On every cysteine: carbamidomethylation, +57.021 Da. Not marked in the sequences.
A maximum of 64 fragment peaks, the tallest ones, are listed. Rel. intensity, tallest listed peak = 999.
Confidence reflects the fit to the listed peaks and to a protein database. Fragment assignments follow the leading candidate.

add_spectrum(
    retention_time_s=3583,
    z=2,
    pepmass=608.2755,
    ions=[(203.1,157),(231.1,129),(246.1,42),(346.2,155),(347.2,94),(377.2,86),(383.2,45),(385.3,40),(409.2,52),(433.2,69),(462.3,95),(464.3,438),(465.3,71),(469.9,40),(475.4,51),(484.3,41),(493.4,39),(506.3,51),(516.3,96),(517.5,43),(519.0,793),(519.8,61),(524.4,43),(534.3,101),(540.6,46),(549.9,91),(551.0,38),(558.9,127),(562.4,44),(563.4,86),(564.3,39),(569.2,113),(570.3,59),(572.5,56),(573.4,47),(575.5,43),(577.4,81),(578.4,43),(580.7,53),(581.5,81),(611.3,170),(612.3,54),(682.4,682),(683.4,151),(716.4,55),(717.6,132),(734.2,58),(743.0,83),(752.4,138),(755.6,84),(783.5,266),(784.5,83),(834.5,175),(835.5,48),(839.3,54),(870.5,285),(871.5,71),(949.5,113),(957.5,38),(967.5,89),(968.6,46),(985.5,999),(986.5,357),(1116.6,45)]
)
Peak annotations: y2 +AR = 246.1; y3 +M = 377.2; y4 +S = 464.3; y5 +F = 611.3; y6 +A = 682.4; y7 +T = 783.5; y8 +S = 870.5; y9 +D = 985.5; y9++ = 493.4; y10 +M = 1116.6; y10++ = 558.9; b2 +VM = 231.1; b3 +D = 346.2; b4 +S = 433.2; b5 +T = 534.3; b7 +AF = 752.4; b8 +S = 839.3; y9-H2O = 967.5; y10-H2O++ = 549.9; b5-H2O = 516.3; a2 = 203.1; a5 = 506.3; y4 M+1 = 465.3; b5-H2O M+1 = 517.5; y5 M+1 = 612.3; y6 M+1 = 683.4; y7 M+1 = 784.5; y8 M+1 = 871.5; y9-H2O M+1 = 968.6; y9 M+1 = 986.5
Assignment: VMDSTAFSMAR (fairly confident)
Modified residues: none
Chemical formula: C50H82N14O17S2
Matched intensity: 64%
Backbone bonds with an ion: 9 of 10
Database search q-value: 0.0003
Protein's organism: Mesomycoplasma hyopneumoniae
Observed mass: 1214.536 Da
Order not fixed by the main ion series: A10-R11

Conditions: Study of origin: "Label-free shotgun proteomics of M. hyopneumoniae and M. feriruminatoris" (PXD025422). Species in the dataset: Mesomycoplasma hyopneumoniae 232 and Mycoplasma feriruminatoris. Sample conditions: strain: 232; material: cells; medium: Hayflick medium without glucose with 0.5% sodium pyruvate; time: 48 h growth. Proteins were subjected to digestion with trypsin. MS instrument: LTQ Orbitrap Velos | fragmentation: CID. Fragments were measured at unit resolution, so match them within 0.5 m/z.